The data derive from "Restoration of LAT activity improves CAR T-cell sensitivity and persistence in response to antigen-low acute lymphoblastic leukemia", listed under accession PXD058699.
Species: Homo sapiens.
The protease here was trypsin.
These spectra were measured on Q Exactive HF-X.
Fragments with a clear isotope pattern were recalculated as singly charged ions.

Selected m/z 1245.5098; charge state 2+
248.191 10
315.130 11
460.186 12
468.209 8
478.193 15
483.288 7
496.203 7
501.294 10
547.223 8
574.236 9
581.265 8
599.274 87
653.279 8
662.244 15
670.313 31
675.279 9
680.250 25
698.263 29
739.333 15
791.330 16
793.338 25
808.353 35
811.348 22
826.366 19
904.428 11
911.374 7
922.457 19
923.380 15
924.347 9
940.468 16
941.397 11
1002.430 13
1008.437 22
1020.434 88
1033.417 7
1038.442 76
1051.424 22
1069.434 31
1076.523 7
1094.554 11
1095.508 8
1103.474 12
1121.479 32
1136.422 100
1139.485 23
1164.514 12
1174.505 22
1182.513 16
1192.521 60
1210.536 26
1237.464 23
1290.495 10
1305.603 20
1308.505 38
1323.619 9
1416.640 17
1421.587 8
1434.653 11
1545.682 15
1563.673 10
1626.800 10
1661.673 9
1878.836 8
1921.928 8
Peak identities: 248.191 y2; 599.274 y5; 670.313 y6; 924.347 y8; 1136.422 y10; 1237.464 y11; 1308.505 y12; 1421.587 y13; 496.203 b5; 698.263 b7; 811.348 b8; 1069.434 b10; 1182.513 b11; 501.294 y5-H3PO4; 581.265 y5-H2O; 653.279 y6-NH3; 739.333 y7-H3PO4; 826.366 y8-H3PO4; 941.397 y9-H3PO4; 1038.442 y10-H3PO4; 1139.485 y11-H3PO4; 1210.536 y12-H3PO4; 1290.495 y12-H2O; 1323.619 y13-H3PO4; 1661.673 y15-H2O; 315.130 b4-H2O; 478.193 b5-H2O; 680.250 b7-H2O; 793.338 b8-H2O; 1051.424 b10-H2O; 1164.514 b11-H2O; 468.209 a5
Assignment: SASSYSDIEEIATPDSS(+79.97)APSS(+79.97)PK(+4.03)
Confidence in the match: moderate
Alternative assignments: SASSYSDIEEIATPDS(+79.97)SAPSS(+79.97)PK(+4.03) [very weak]; SASSYSDIEEIATPDSS(+79.97)APS(+79.97)SPK(+4.03) [very weak]
These differ only in where the modification sits.
Taxon: Homo sapiens